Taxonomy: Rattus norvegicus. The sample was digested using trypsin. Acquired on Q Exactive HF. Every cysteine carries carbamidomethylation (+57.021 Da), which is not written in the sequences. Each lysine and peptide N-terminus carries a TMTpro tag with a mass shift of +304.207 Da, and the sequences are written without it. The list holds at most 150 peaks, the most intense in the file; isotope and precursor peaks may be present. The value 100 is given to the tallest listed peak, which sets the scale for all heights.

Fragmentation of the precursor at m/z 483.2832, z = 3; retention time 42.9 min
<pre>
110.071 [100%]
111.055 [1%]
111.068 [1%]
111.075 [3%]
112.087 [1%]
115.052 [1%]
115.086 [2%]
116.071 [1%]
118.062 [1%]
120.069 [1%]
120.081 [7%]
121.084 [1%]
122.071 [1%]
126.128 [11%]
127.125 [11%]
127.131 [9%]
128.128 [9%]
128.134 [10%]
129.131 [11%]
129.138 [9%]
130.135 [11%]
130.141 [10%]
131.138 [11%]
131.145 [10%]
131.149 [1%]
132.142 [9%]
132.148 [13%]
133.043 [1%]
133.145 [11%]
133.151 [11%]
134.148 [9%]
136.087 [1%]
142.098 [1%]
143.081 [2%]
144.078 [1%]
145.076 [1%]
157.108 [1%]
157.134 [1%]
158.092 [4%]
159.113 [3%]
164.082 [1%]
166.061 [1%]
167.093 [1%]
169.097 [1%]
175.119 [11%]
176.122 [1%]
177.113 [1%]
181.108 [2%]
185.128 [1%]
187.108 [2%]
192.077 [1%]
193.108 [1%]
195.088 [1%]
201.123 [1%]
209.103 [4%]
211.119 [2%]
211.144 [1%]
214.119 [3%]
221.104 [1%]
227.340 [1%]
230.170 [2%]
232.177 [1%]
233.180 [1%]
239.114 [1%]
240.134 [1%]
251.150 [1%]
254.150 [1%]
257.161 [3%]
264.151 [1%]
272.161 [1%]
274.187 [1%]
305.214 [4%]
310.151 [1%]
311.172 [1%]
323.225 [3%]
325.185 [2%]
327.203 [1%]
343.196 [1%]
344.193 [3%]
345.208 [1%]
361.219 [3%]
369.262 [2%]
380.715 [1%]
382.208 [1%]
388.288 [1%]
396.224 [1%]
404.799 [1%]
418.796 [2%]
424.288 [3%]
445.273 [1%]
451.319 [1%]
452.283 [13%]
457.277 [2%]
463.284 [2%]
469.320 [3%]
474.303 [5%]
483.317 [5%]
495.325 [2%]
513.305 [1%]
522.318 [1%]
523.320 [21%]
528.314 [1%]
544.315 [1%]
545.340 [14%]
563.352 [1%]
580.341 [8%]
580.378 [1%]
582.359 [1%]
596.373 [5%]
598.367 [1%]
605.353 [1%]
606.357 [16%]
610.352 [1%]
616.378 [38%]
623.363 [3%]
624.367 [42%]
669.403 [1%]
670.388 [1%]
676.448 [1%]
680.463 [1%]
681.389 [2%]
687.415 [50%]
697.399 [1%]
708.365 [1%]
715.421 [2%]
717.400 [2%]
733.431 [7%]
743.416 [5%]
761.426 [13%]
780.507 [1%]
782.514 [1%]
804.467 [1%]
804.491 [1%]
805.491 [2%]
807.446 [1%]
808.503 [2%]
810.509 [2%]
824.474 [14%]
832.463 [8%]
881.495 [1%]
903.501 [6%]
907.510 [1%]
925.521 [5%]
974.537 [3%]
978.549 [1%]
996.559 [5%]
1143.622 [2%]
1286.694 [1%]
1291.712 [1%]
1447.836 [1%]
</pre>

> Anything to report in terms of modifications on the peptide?
Nope.

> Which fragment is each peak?
  110.07 Imm-H
  111.08 Imm-H M+1
  112.09 Imm-R-NH3
  115.09 int(AA-CO)
  120.08 Imm-F
  121.08 Imm-F M+1
  126.13 reporter
  127.13 reporter
  127.13 reporter
  128.13 reporter
  128.13 reporter
  129.13 reporter
  129.14 reporter
  130.14 reporter
  130.14 reporter
  131.14 reporter
  131.15 reporter
  131.15 reporter
  132.14 reporter
  132.15 reporter
  133.15 reporter
  133.15 reporter
  134.15 reporter
  143.08 int(AA)
  157.11 y1-H2O
  157.13 int(AL-CO)
  158.09 y1-NH3
  159.11 int(SV-CO)
  169.10 int(SV-H2O)
  175.12 y1
  176.12 y1 M+1
  181.11 int(HA-CO)
  185.13 int(AL)
  187.11 int(SV)
  201.12 int(LS)
  209.10 int(HA)
  211.12 int(TH-CO)
  214.12 int(AAA)
  221.10 int(TH-H2O)
  239.11 int(TH)
  254.15 int(ALS-H2O)
  257.16 y2-NH3
  272.16 int(ALS)
  274.19 y2
  305.21 intact tag
  310.15 int(ATH)
  327.20 int(AAAL)
  343.20 int(AALS)
  344.19 y3-NH3
  361.22 y3
  424.29 a1
  452.28 b1
  457.28 y4-NH3
  474.30 y4
  495.33 a2
  523.32 b2
  528.31 y5-NH3
  544.32 b8^2+
  545.34 y5
  596.37 a3
  598.37 y6-H2O
  606.36 b3-H2O
  616.38 y6
  624.37 b3
  669.40 y7-H2O
  670.39 y7-NH3
  687.42 y7
  733.43 a4
  743.42 b4-H2O
  761.43 b4
  804.47 a5
  807.45 y8-NH3
  824.47 y8
  832.46 b5
  903.50 b6
  907.51 y9-H2O
  925.52 y9
  974.54 b7
  978.55 y10-H2O
  996.56 y10
  1447.84 precursor

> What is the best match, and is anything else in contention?
FATHAAALSVR (99%)

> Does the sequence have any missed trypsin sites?
No.

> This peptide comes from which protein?
Splicing factor proline and glutamine rich (Sfpq, A0ABZ3NND6), residues 379 to 389.

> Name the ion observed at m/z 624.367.
m/z 624.367 represents b3, namely the first 3 residues (FAT), charge 1+.

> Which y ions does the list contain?
y1, y2, y3, y4, y5, y6, y7, y8, y9 and y10.